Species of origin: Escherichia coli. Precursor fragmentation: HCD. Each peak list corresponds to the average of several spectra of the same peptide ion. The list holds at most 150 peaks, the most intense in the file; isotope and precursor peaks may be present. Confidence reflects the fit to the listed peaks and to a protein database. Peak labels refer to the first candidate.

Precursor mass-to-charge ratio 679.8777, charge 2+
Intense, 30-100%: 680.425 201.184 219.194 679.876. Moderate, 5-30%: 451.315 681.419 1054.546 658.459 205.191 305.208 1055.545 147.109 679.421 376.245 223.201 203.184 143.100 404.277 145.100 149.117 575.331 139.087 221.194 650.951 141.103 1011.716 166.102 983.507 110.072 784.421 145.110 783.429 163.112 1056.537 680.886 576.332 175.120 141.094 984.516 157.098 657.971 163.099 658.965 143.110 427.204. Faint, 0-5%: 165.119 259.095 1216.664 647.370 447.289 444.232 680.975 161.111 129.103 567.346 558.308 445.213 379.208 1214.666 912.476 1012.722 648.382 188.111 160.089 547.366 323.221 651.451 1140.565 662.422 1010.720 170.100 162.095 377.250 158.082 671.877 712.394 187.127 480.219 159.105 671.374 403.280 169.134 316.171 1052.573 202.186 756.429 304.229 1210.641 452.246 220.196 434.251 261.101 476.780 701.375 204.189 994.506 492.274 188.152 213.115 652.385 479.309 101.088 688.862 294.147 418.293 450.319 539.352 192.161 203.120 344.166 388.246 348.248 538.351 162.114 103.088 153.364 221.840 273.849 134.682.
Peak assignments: 175.120 (y1 +R), 379.208 (y3 +GF), 575.331 (y5 +PV), 712.394 (y6 +H), 783.429 (y7 +A), 912.476 (y8 +E), 983.507 (y9 +A), 376.245 (b1 +[iTRAQ8plex]-A), 447.289 (b2 +A), 647.370 (b4 +EA), 784.421 (b5 +H), 756.429 (a5), 671.374 (p-NH3++), 679.876 (p++), 110.072 (Imm-H), 305.208 (intact tag), 377.250 (b1 isotope), 576.332 (y5 isotope), 648.382 (b4 isotope), 671.877 (p-NH3++ isotope), 984.516 (y9 isotope)
Best match: [iTRAQ8plex]-AAEAHPVGFR, probability 0.99
PTMs: an iTRAQ 8-plex tag on the N-terminus
Molecular formula: C54[13C]7H95N18[15N]O16
Share of listed intensity explained: 19%